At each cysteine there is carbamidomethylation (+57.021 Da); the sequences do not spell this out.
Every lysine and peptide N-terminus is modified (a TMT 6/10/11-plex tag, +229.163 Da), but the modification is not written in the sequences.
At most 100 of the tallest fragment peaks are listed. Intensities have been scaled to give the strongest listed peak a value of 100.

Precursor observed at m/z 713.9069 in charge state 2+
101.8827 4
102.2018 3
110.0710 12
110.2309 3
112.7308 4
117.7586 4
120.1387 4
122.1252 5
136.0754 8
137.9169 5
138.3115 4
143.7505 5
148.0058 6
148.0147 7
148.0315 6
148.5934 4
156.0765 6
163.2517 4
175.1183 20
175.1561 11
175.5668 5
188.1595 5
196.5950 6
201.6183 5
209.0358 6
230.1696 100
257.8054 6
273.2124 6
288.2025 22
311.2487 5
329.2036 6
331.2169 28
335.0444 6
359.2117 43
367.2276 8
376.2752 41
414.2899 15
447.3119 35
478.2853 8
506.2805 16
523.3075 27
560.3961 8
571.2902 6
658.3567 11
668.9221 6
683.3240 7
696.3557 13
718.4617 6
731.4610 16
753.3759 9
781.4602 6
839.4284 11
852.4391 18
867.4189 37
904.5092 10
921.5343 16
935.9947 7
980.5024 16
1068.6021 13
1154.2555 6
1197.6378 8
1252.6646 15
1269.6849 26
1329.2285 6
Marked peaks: y1 +K at 376.2752 | y2 +A at 447.3119 | y3 +I at 560.3961 | y5 +GN at 731.4610 | y6 +W(kyn) at 921.5343 | y7 +F at 1068.6021 | b1 +E at 359.2117 | b2 +F at 506.2805 | b3 +W(kyn) at 696.3557 | b4 +G at 753.3759 | b5 +N at 867.4189 | b6 +I at 980.5024 | y6-NH3 at 904.5092 | a1 at 331.2169 | a2 at 478.2853 | a5 at 839.4284 | intact tag at 230.1696
Candidates:
  EFW(kyn)GNIAK, highly likely
Modified residues: oxidation to kynurenine on W3
Molecular formula: C61[13C]8H105N13[15N]2O17
Calculated monoisotopic mass: 1425.8022 Da
Precursor mass error: -2.1 ppm
Backbone bonds with an ion: 7 of 7
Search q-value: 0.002
Order not fixed by the main ion series: none

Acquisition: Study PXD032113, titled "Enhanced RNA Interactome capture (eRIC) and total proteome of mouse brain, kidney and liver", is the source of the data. In terms of species, the sample is from Mus musculus. Organ cryosections UV-crosslinked (254 nm) or not, lysed, poly(A) RNPs captured on LNA2.T beads and RNase-eluted; SP3 digestion, TMT10plex labelling, high-pH fractionation; nano-LC C18 on Orbitrap Fusion Lumos, positive DDA. Conditions of this sample: strain: C57BL/6J; genotype: wild type. Digested with trypsin. The instrument used was Orbitrap Fusion Lumos.